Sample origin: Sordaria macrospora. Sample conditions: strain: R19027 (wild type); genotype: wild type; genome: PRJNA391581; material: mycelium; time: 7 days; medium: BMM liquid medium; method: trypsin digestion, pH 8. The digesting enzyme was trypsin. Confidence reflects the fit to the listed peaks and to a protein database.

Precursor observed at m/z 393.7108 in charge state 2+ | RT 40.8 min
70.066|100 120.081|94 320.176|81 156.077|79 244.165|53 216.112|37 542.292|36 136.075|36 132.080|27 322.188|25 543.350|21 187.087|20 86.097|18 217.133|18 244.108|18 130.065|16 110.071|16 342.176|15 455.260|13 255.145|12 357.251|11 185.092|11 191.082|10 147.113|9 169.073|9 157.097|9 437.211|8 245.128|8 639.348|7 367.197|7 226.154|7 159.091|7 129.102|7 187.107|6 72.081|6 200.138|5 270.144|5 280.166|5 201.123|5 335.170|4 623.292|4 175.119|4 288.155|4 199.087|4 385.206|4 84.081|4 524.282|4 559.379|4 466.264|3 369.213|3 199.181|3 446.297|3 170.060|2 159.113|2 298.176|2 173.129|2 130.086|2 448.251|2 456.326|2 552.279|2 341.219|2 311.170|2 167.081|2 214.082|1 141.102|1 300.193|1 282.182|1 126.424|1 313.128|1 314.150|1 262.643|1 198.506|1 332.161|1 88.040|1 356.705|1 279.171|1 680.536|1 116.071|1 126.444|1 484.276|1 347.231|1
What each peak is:
- y1 +H, 156.077
- y2 +V, 255.145
- y3 +S, 342.176
- y4 +L, 455.260
- y5 +S, 542.292
- y6 +P, 639.348
- y6++, 320.176
- b2 +FP, 245.128
- b3 +S, 332.161
- y5-H2O, 524.282
- y5-H2O++, 262.643
- y6-H2O++, 311.170
- b3-H2O, 314.150
- a2, 217.133
- int(PS-CO), 157.097
- int(SV-CO), 159.113
- int(PS-H2O), 167.081
- int(SL-CO), 173.129
- int(PS), 185.092
- int(SV), 187.107
- int(SL), 201.123
- int(SLS-H2O), 270.144
- int(PSL-H2O), 280.166
- int(LSV-H2O), 282.182
- int(SLS), 288.155
- int(PSL), 298.176
- int(LSV), 300.193
- int(PSLS), 385.206
- int(PSLSV), 484.276
- immonium P, 70.066
- immonium V, 72.081
- immonium L/I, 86.097
- immonium H, 110.071
- immonium F, 120.081
ID: FPSLSVH - near certain
Mods: none
Precursor mass error: -0.2 ppm
Matched intensity: 59%
Bonds covered: 6 of 6
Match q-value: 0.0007
Source protein: Peptidase M20 dimerisation domain-containing protein (SMACR_06937, A0A8S8ZS56)
Termini: one end was not made by the enzyme